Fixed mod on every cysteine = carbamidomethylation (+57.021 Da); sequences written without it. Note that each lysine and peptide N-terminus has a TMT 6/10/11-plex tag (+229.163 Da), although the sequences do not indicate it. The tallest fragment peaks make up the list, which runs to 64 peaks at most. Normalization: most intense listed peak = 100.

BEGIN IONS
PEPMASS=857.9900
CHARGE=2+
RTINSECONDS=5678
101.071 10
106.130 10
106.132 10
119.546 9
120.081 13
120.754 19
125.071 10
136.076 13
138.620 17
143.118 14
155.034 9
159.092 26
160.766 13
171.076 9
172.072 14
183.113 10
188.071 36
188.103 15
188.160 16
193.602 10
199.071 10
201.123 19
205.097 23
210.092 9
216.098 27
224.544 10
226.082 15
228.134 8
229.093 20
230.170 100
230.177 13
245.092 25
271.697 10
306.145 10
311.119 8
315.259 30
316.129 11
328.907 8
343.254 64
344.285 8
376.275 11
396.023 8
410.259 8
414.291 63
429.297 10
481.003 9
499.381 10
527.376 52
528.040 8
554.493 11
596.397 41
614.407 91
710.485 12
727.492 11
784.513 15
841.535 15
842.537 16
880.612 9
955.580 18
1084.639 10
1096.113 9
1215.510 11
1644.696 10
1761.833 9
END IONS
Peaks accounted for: y1 (205.097); y2 (306.145); b1 (343.254); b2 (414.291); b3 (527.376); b4 (614.407); b5 (727.492); b6 (784.513); b7 (841.535); b8 (955.580); b4-H2O (596.397); a1 (315.259); a3 (499.381); int. LGG (228.134); int. GGN (229.093); imm(Q) (101.071); imm(W) (159.092); whole tag (230.170); b7+i (842.537)
Proposed sequence: LALSLGGNQVLNTW
Match confidence: secure, 99%
Molecular formula: C75[13C]4H128N19[15N]O22
Theoretical neutral mass: 1713.9617 Da
Mass error: +2.2 ppm
Protein: Uncharacterized protein (CG12608, C5I7E2)
Residues: 145-158
Protein's organism: Drosophila melanogaster
Termini: one end was not made by the enzyme

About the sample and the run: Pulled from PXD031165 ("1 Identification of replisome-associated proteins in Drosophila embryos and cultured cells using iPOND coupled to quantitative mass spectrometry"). The sample material stems from Drosophila melanogaster. Conditions of this sample: material: whole embryos; time: 3-5 h after egg laying (post-MZT); extract: iPOND streptavidin pull-down of EdU-labelled nascent chromatin; multiplexed conditions: EdU pulse and thymidine chase replicates. Digestion of the proteins employed trypsin. These are HCD spectra.